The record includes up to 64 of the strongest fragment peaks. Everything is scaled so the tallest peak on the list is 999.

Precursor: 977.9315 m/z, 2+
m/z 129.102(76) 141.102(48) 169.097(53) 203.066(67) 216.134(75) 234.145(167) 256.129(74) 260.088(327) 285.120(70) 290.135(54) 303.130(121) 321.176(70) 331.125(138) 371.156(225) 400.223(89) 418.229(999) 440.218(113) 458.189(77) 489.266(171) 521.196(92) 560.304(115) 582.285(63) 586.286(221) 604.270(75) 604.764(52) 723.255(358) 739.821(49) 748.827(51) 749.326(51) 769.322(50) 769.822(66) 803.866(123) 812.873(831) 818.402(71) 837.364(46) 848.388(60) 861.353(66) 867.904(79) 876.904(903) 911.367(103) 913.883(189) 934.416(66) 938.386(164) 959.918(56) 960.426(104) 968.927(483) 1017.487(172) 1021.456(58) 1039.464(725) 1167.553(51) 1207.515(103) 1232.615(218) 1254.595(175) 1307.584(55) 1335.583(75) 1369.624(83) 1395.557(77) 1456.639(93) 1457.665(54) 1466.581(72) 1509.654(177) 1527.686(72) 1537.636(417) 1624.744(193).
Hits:
#1 SDGAPASDSKPGSSEAAPSSK and a sodium ion in place of a proton (+21.982 Da), position not fixed by the fragments	highly likely
Protein match: Brain acid soluble protein 1 (BASP1, P80723) | Protein positions: 164-184 | Observed mass: 1953.848 Da
Matched peaks: y1-H2O = 129.102; int. AP-CO = 141.102; int. AP = 169.097; b2 = 203.066; y2-H2O = 216.134; y2 = 234.145; int. PAS = 256.129; b3 = 260.088; a4 = 303.130; y3 = 321.176; b4 = 331.125; int. PASD = 371.156; y4-H2O = 400.223; y4 = 418.229; int. PASDS = 458.189; y5 = 489.266; y6 = 560.304; int. PASDSK = 586.286; b17++ = 769.322; b17++ iso1 = 769.822; y17-H2O++ = 803.866; y17++ = 812.873; y18++ = 848.388; y19-H2O++ = 867.904; y19++ = 876.904; y20++ = 934.416; p-H2O++ = 968.927; y11-H2O = 1021.456; y11 = 1039.464; y12 = 1167.553; y13 = 1254.595; y14 = 1369.624; b15 = 1395.557; y15 = 1456.639; y16 = 1527.686; b17 = 1537.636; y17 = 1624.744

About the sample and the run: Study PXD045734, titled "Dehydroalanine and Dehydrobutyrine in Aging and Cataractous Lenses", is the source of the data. Taxon: Homo sapiens. Experimental condition: material: lens fiber cells; extract: urea-insoluble fraction. Enzyme used for proteolysis: trypsin. The fragmentation method was HCD, and the measurements were made on Q Exactive.